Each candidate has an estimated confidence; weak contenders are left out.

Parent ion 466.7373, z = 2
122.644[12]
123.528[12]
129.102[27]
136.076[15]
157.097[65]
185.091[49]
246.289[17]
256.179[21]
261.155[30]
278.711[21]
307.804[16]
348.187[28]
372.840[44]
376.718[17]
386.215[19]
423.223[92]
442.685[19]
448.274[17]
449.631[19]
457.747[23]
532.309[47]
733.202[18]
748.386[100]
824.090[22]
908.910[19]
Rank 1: SPSEALSNK
Certainty: 0.99
Not ruled out: n/a
Elemental formula: C38H65N11O16 | Calculated mass: 931.4611 Da | Mass error: -1.1 ppm | Intensity explained: 57% | Bond coverage: 5 of 8 | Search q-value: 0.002 | Precursor neutral mass: 931.460 Da
Fragment matches:
y1-18: 129.102
a2: 157.097
b2: 185.091
y2: 261.155
y3: 348.187
y8(2+): 423.223
y5: 532.309
y7: 748.386

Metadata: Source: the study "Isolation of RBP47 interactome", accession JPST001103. Species of origin: Arabidopsis thaliana. Sample conditions: material: leaf; extract: anti-GFP immunoprecipitate, on-bead tryptic digest. The digestion used trypsin. What were the spectra measured on? LTQ Orbitrap.